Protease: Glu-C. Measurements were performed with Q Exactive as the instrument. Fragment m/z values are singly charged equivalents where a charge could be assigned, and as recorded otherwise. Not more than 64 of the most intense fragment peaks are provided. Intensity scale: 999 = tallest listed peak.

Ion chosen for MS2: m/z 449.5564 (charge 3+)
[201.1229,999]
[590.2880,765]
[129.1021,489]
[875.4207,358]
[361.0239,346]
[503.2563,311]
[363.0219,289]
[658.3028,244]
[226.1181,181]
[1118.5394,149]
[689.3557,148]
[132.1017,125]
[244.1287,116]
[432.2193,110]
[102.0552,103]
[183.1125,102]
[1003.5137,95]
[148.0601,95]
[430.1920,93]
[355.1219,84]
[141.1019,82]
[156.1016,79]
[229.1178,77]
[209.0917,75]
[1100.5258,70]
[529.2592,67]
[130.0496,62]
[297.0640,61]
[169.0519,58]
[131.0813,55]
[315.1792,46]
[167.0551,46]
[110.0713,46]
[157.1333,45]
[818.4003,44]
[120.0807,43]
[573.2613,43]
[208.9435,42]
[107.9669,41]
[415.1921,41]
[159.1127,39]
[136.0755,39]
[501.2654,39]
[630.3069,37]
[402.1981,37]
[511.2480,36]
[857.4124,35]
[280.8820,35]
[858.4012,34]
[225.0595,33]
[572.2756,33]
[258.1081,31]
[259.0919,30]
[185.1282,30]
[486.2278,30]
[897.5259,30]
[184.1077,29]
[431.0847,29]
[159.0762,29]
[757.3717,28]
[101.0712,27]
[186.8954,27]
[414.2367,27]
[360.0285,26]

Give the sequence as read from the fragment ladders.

Since the precursor at m/z 449.5564 has charge 3+, its neutral mass is 1345.647 Da.

y ladder as read from the C-terminus, with water plus a proton (19.018) as the base:
y1 148.0601: +129.0423 = E
y3 432.2193: +284.1592 = maybe Q + R; order not shown
y4 503.2563: +71.0370 = A
y5 590.2880: +87.0317 = S
y6 689.3557: +99.0677 = V
y7 818.4003: +129.0446 = E
y8 875.4207: +57.0204 = G
y9 1003.5137: +128.0930 = K
y10 1118.5394: +115.0257 = D
From the end of the y ladder to the whole peptide (MH+): 228.12 = maybe D + L/I, or E + V; order not shown

The b ladder begins at 1.007 (a proton) and is read from the N-terminus:
b2 229.1178: +228.1105 = maybe D + L/I, or E + V, or M + P; order not shown
b ion 529.2592: +300.1414 = maybe H + Y, or N + W; order not shown
b ion 658.3028: +129.0436 = E
b ion 757.3717: +99.0689 = V

Combined: (228.1105 Da)DKGEVSA(284.1592 Da)E. These steps give only the mass of each gap.

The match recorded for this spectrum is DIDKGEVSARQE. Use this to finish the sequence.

DI weighs 228.111, for the gap of 228.1105.
RQ weighs 284.160, for the gap of 284.1592.
Calculated mass 1345.647 Da; observed 1345.647 Da.

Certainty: 0.99
Explained peaks: {"148.0601": "y1", "432.2193": "y3", "503.2563": "y4", "590.2880": "y5", "689.3557": "y6", "818.4003": "y7", "875.4207": "y8", "1003.5137": "y9", "1118.5394": "y10", "229.1178": "b2", "529.2592": "b5", "658.3028": "b6", "757.3717": "b7", "130.0496": "y1-H2O", "258.1081": "y2-H2O", "259.0919": "y2-NH3", "415.1921": "y3-NH3", "486.2278": "y4-NH3", "572.2756": "y5-H2O", "573.2613": "y5-NH3", "857.4124": "y8-H2O", "858.4012": "y8-NH3", "1100.5258": "y10-H2O", "511.2480": "b5-H2O", "201.1229": "a2", "501.2654": "a5", "630.3069": "a6", "131.0813": "int SA-CO", "159.0762": "int SA", "244.1287": "int DK", "315.1792": "int SAR", "414.2367": "int IDKG", "430.1920": "int DKGE", "101.0712": "imm. Q", "102.0552": "imm. E"}